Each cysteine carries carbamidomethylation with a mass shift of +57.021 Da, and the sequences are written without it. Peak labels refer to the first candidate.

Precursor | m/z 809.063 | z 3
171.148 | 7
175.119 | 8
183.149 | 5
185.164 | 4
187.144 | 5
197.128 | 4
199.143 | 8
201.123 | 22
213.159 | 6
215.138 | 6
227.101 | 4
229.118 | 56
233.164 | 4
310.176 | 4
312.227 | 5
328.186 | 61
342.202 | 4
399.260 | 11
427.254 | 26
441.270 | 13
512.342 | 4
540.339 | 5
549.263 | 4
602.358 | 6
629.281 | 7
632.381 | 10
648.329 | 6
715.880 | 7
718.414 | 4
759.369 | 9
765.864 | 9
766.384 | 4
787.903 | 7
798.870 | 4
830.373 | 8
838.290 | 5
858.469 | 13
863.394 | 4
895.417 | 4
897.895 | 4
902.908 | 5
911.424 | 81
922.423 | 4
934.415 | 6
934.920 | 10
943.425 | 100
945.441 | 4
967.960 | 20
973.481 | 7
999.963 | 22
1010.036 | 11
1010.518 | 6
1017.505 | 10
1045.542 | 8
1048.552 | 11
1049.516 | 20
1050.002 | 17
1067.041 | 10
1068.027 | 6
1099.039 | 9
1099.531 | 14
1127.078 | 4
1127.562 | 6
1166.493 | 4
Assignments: 171.148 = internal VV-CO; 175.119 = y1; 185.164 = internal VI-CO; 199.143 = internal VV; 201.123 = a2; 213.159 = internal VI; 227.101 = internal PE; 229.118 = b2; 310.176 = b3-H2O; 312.227 = internal VVI; 328.186 = b3; 427.254 = b4; 441.270 = internal EVVI; 512.342 = a5; 540.339 = b5; 632.381 = y5; 765.864 = y13++; 830.373 = y14++; 911.424 = y16-CH4SO++; 934.415 = y16-H2O++; 934.920 = y16-NH3++; 943.425 = y16++; 967.960 = y17-CH4SO++; 999.963 = y17++; 1048.552 = y9; 1067.041 = y19-CH4SO++; 1099.039 = y19++
Likeliest peptide: VEVVIPEEYM(ox)GDIMGDITSRR (80%); alternatively VEVVIPEEYMGDIM(ox)GDITSRR (10%)
Protein's organism: Bacillus atrophaeus
Apparently also in the isolation window: ITLANNPSHLEFIDPIVEGSTR [z=3] - 215.138 = b2; 399.260 = b4; 549.263 = y5; 648.329 = y6; 858.469 = y8

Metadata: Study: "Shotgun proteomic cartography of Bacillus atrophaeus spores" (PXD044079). Sample source (organism): Bacillus atrophaeus ATCC 9372. The sample: strain: ATCC 9372; material: spores; extract: SDS-PAGE single band, trypsin digest. Peptides were produced with trypsin as the protease. MS used: Q Exactive HF.